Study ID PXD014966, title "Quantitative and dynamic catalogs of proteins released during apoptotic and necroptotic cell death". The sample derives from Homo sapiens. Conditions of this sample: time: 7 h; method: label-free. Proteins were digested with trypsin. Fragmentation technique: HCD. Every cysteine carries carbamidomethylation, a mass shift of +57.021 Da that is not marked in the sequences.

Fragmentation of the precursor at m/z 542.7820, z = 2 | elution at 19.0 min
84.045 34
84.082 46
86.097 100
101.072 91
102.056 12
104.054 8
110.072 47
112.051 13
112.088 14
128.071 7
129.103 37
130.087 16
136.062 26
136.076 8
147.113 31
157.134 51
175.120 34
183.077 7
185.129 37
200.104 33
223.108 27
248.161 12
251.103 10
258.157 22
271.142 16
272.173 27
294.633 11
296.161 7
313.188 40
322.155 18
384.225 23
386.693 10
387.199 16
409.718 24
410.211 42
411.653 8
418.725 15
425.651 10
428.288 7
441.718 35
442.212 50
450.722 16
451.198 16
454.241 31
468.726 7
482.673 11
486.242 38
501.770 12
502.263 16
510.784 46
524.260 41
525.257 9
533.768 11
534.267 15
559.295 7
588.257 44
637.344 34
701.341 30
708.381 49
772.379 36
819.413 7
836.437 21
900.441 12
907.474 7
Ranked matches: {"LAQALHEM(ox)R": 0.99}
Elemental formula: C45H77N15O14S
Monoisotopic mass: 1083.5495 Da
Precursor mass error: -0.1 ppm
Matched intensity: 73%
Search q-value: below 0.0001
From protein: Lamin-B1 (LMNB1, P20700)
Residues: 242-250
Fragment ions: y(1) (175.120), y(2) (322.155), y(3) (451.198), y(4) (588.257), y(4)(2+) (294.633), y(5) (701.341), y(6) (772.379), y(6)(2+) (386.693), y(7) (900.441), y(7)(2+) (450.722), y(8)(2+) (486.242), b(2) (185.129), b(3) (313.188), b(4) (384.225), y(2)-CH4SO (258.157), y(3)-CH4SO (387.199), y(4)-CH4SO (524.260), y(5)-CH4SO (637.344), y(6)-CH4SO (708.381), y(7)-CH4SO (836.437), y(7)-CH4SO(2+) (418.725), y(7)-H2O(2+) (441.718), y(7)-NH3(2+) (442.212), y(8)-CH4SO (907.474), y(8)-CH4SO(2+) (454.241), b(3)-NH3 (296.161), a(2) (157.134), precursor-CH4SO(2+) (510.784), precursor-NH3(2+) (534.267), int. AQ (200.104), int. AQA (271.142), E-H2O immonium (84.045), L/I immonium (86.097), Q immonium (101.072), E immonium (102.056), M immonium (104.054), H immonium (110.072), R-NH3 immonium (112.088)